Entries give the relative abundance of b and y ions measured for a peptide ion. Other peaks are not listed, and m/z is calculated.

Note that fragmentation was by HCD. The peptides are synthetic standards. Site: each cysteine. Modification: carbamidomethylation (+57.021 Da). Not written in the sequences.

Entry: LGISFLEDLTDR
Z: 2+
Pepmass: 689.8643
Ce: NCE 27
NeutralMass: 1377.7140
(171.113, 100)(b2) (175.119, 80)(y1) (284.197, 140)(b3)
(290.146, 40)(y2) (371.229, 140)(b4) (391.194, 100)(y3)
(431.219, 10)(y7^2+) (504.278, 120)(y4) (504.753, 40)(y8^2+)
(518.297, 140)(b5) (548.269, 40)(y9^2+) (604.812, 90)(y10^2+)
(619.305, 270)(y5) (631.381, 50)(b6) (633.322, 10)(y11^2+)
(748.347, 639)(y6) (760.424, 20)(b7) (861.431, 709)(y7)
(875.451, 30)(b8) (1008.500, 519)(y8) (1095.532, 999)(y9)
(1208.616, 40)(y10) (1265.637, 120)(y11)

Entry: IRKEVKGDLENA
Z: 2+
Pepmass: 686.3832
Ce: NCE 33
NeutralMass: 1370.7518
(204.098, 200)(y2) (270.192, 80)(b2) (333.140, 60)(y3)
(377.750, 40)(b6^2+) (398.287, 50)(b3) (406.261, 20)(b7^2+)
(446.225, 40)(y4) (463.775, 210)(b8^2+) (520.317, 410)(b9^2+)
(527.330, 150)(b4) (584.838, 999)(b10^2+) (618.273, 30)(y6)
(626.398, 170)(b5) (629.841, 30)(y11^2+) (641.859, 579)(b11^2+)
(746.368, 90)(y7) (754.493, 320)(b6) (811.515, 40)(b7)
(845.436, 50)(y8) (926.542, 320)(b8) (1039.626, 130)(b9)
(1102.574, 60)(y10) (1168.668, 210)(b10)

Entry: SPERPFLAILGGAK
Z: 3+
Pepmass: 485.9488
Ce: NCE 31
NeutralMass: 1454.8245
(147.113, 150)(y1) (185.092, 100)(b2) (218.150, 80)(y2)
(223.142, 60)(y5^2+) (235.622, 40)(b4^2+) (275.171, 120)(y3)
(279.684, 60)(y6^2+) (284.148, 60)(b5^2+) (315.203, 20)(y7^2+)
(332.193, 809)(y4) (357.682, 140)(b6^2+) (414.224, 230)(b7^2+)
(445.277, 999)(y5) (449.743, 280)(b8^2+) (470.236, 100)(b4)
(493.805, 20)(y10^2+) (506.285, 40)(b9^2+) (558.361, 450)(y6)
(571.856, 110)(y11^2+) (629.398, 529)(y7) (636.377, 500)(y12^2+)
(684.904, 310)(y13^2+) (714.357, 320)(b6) (742.482, 60)(y8)
(827.441, 140)(b7) (898.478, 270)(b8) (986.603, 20)(y10)
(1011.562, 70)(b9)

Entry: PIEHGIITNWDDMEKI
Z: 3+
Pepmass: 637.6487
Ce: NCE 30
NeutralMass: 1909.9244
(132.102, 300)(y1) (211.144, 100)(b2) (260.197, 400)(y2)
(267.637, 110)(b5^2+) (324.179, 320)(b6^2+) (340.187, 70)(b3)
(380.721, 210)(b7^2+) (389.239, 130)(y3) (431.245, 100)(b8^2+)
(488.267, 60)(b9^2+) (520.280, 120)(y4) (534.267, 470)(b5)
(635.307, 250)(y5) (647.351, 999)(b6) (696.333, 120)(b12^2+)
(750.334, 569)(y6) (760.435, 490)(b7) (861.483, 130)(b8)
(936.413, 410)(y7) (1050.456, 270)(y8) (1151.504, 250)(y9)

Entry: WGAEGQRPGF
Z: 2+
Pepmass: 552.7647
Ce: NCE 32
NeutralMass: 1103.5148
(166.086, 30)(y1) (244.108, 260)(b2) (315.145, 120)(b3)
(320.160, 150)(y3) (444.188, 40)(b4) (476.262, 120)(y4)
(604.320, 120)(y5) (661.342, 799)(y6) (785.369, 50)(b7)
(790.384, 509)(y7) (861.421, 430)(y8) (918.443, 999)(y9)

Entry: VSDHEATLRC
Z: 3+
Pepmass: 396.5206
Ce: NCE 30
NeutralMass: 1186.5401
(179.048, 80)(y1) (187.108, 50)(b2) (335.150, 120)(y2)
(439.194, 30)(b4) (443.714, 999)(y7^2+) (448.234, 180)(y3)
(501.227, 150)(y8^2+) (544.743, 949)(y9^2+) (549.281, 370)(y4)
(568.236, 20)(b5) (620.318, 799)(y5) (749.361, 849)(y6)
(886.420, 80)(y7)

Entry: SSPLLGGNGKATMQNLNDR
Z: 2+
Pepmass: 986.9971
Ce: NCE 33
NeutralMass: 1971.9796
(175.119, 260)(y1) (272.124, 140)(b3) (385.208, 330)(b4)
(404.189, 50)(y3) (498.292, 40)(b5) (517.273, 40)(y4)
(631.316, 170)(y5) (709.844, 90)(y13^2+) (738.355, 210)(y14^2+)
(759.374, 140)(y6) (794.897, 330)(y15^2+) (851.439, 50)(y16^2+)
(890.415, 190)(y7) (899.965, 999)(y17^2+) (943.481, 40)(y18^2+)
(982.532, 40)(b11) (991.463, 350)(y8) (1062.500, 519)(y9)
(1190.595, 100)(y10) (1214.620, 40)(b13) (1247.616, 210)(y11)
(1361.659, 50)(y12) (1418.681, 160)(y13) (1475.702, 549)(y14)
(1588.786, 120)(y15)

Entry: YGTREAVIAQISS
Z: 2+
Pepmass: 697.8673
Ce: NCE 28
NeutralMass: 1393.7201
(106.050, 30)(y1) (193.082, 220)(y2) (306.166, 130)(y3)
(389.198, 70)(b7^2+) (434.225, 50)(y4) (445.740, 230)(b8^2+)
(478.241, 30)(b4) (481.259, 380)(b9^2+) (505.262, 40)(y5)
(545.288, 539)(b10^2+) (587.825, 20)(y11^2+) (601.830, 130)(b11^2+)
(607.283, 20)(b5) (645.346, 130)(b12^2+) (678.321, 70)(b6)
(777.389, 470)(b7) (890.473, 609)(b8) (961.510, 480)(b9)
(1089.569, 999)(b10) (1174.643, 60)(y11) (1202.653, 120)(b11)

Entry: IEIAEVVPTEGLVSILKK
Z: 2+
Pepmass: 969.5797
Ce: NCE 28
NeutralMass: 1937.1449
(147.113, 10)(y1) (243.134, 140)(b2) (275.208, 20)(y2)
(356.218, 90)(b3) (388.292, 30)(y3) (427.255, 60)(b4)
(556.298, 140)(b5) (588.408, 50)(y5) (592.866, 30)(y11^2+)
(655.366, 340)(b6) (687.476, 20)(y6) (754.435, 160)(b7)
(756.456, 20)(y14^2+) (791.974, 50)(y15^2+) (848.516, 70)(y16^2+)
(857.582, 40)(y8) (913.038, 20)(y17^2+) (1087.672, 20)(y10)
(1184.725, 999)(y11) (1283.793, 300)(y12) (1382.862, 110)(y13)
(1511.904, 50)(y14) (1582.941, 20)(y15)

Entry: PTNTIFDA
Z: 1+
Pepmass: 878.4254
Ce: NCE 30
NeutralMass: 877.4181
(199.108, 135)(b2) (313.151, 460)(b3) (352.150, 67)(y3)
(414.198, 999)(b4) (527.282, 236)(b5) (674.351, 67)(b6)
(789.378, 101)(b7)

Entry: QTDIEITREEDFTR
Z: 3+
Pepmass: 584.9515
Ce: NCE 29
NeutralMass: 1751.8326
(175.119, 231)(y1) (230.114, 37)(b2) (345.140, 12)(b3)
(423.235, 171)(y3) (476.728, 61)(y7^2+) (527.252, 268)(y8^2+)
(538.262, 49)(y4) (583.794, 475)(y9^2+) (648.315, 999)(y10^2+)
(667.305, 12)(y5) (704.857, 231)(y11^2+) (762.370, 390)(y12^2+)
(796.347, 24)(y6) (812.894, 122)(y13^2+)